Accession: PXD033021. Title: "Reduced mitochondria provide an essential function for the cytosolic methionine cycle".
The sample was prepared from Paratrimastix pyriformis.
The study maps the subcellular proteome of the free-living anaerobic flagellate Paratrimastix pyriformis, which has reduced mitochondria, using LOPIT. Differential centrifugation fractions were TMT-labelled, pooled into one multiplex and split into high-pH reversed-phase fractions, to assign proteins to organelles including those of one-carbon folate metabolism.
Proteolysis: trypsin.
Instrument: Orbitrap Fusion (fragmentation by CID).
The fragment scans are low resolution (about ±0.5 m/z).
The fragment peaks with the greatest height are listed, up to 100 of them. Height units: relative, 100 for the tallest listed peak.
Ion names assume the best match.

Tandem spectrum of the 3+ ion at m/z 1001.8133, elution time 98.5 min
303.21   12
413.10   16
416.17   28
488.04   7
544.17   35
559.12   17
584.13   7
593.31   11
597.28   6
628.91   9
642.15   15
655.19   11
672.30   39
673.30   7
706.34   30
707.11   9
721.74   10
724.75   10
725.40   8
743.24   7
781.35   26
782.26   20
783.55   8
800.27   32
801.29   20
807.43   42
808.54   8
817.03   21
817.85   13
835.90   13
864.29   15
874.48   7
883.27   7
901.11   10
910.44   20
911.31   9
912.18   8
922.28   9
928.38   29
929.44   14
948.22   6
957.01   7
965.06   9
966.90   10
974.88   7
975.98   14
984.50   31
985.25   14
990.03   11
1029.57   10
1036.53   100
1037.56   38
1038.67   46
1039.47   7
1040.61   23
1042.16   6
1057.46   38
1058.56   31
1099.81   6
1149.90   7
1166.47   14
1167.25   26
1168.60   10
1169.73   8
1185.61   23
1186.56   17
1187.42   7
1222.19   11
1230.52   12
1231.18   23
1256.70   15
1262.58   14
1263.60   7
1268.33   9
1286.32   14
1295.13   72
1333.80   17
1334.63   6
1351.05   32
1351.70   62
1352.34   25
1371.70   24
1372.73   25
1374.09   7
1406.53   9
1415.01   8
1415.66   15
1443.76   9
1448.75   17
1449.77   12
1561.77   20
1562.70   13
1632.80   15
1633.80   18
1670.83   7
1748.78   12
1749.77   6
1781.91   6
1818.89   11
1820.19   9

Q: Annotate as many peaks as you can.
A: 303.21: y2 | 416.17: y3 | 544.17: y4 | 672.30: y5 | 800.27: y6 | 928.38: y7 | 1057.46: y8 | 1185.61: y9 | 593.31: y9^2+ | 1256.70: y10 | 628.91: y10^2+ | 1371.70: y11 | 721.74: y12^2+ | 1670.83: y14 | 835.90: y14^2+ | 984.50: y17^2+ | 1042.16: y18^2+ | 1149.90: y21^2+ | 488.04: b4 | 559.12: b5 | 706.34: b6 | 807.43: b7 | 864.29: b8 | 1036.53: b10 | 1262.58: b12 | 1448.75: b14 | 724.75: b14^2+ | 1561.77: b15 | 781.35: b15^2+ | 1632.80: b16 | 817.03: b16^2+ | 874.48: b17^2+ | 1818.89: b18 | 1038.67: b20^2+ | 1166.47: b22^2+ | 1230.52: b23^2+ | 1351.05: b25^2+ | 1415.01: b26^2+ | 655.19: y5-NH3 | 413.10: b3-H2O | 965.06: b19-H2O^2+ | 1029.57: b20-H2O^2+ | 673.30: y5 isotope | 801.29: y6 isotope | 808.54: b7 isotope | 929.44: y7 isotope | 1037.56: b10 isotope | 1058.56: y8 isotope | 1186.56: y9 isotope | 1263.60: b12 isotope | 1372.73: y11 isotope | 1449.77: b14 isotope | 1562.70: b15 isotope | 1633.80: b16 isotope

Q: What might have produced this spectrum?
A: {"[TMT6plex]-SGGGAFTGGDPEADLADAQEQQQQLQR": "99%"}

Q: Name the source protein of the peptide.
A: Uncharacterized protein (PAPYR_1341, A0ABQ8USQ1), residues 745 to 771.

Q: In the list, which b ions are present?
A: b4, b5, b6, b7, b8, b10, b12, b14, b15, b16, b17, b18, b20, b22, b23, b25 and b26.

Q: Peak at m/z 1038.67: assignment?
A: The ion b20^2+ gives the peak at m/z 1038.67; it corresponds to the first 20 residues (SGGGAFTGGDPEADLADAQE), charge 2+.